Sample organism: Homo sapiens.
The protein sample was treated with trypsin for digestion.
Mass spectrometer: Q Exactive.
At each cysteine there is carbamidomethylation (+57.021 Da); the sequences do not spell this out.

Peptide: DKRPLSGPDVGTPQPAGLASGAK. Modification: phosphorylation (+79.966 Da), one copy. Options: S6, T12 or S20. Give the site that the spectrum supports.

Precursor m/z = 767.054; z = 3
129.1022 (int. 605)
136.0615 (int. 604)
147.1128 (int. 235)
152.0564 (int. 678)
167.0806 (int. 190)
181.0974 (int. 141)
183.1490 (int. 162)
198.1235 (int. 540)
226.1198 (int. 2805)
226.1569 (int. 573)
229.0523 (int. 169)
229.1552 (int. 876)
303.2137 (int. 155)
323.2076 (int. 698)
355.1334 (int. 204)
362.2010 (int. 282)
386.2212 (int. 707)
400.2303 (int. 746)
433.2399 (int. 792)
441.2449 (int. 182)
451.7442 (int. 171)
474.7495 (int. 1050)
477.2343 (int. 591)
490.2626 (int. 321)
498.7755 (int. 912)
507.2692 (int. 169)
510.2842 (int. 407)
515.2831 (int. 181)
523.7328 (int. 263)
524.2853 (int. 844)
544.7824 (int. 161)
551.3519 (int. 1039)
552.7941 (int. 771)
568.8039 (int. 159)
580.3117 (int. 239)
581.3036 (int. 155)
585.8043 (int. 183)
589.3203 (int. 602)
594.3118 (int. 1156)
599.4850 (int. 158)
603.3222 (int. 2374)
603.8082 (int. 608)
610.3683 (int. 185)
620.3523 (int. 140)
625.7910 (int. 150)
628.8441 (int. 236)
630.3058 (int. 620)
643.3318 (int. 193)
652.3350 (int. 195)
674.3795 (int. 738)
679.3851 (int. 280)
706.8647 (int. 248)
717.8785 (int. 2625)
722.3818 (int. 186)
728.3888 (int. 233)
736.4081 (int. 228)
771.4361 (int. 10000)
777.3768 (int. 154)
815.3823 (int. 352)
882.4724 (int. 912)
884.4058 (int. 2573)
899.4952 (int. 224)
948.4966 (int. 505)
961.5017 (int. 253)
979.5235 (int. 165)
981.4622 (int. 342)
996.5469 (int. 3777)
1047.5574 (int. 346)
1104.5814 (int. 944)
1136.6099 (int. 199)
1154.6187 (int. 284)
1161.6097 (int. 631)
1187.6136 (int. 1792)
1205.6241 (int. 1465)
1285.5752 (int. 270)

Site assignment: S6 (DKRPLS[+79.9663]GPDVGTPQPAGLASGAK). Looking at b9^2+ at 523.7328 and y13 at 1154.6187, the match is with S6, not with T12. Evidence: y11^2+ at 498.7755, y9 at 771.4361 and y11 at 996.5469. Fits S6. Does not fit S20.

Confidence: confident
Matched peaks: {"129.1022": "y1-18", "147.1128": "y1", "226.1198": "b2-18", "362.2010": "y4", "386.2212": "y9^2+", "400.2303": "b3", "433.2399": "y5", "441.2449": "y10-18^2+", "474.7495": "b9-98^2+", "490.2626": "y11-17^2+", "498.7755": "y11^2+", "523.7328": "b9^2+", "524.2853": "b10-98^2+", "552.7941": "b11-98^2+", "568.8039": "y13-18^2+", "603.3222": "b12-98^2+", "610.3683": "b5", "674.3795": "y8", "679.3851": "b6-98", "736.4081": "b7-98", "771.4361": "y9", "882.4724": "y10-17", "899.4952": "y10", "948.4966": "b9-98", "979.5235": "y11-17", "996.5469": "y11", "1047.5574": "b10-98", "1104.5814": "b11-98", "1136.6099": "y13-18", "1154.6187": "y13", "1205.6241": "b12-98"}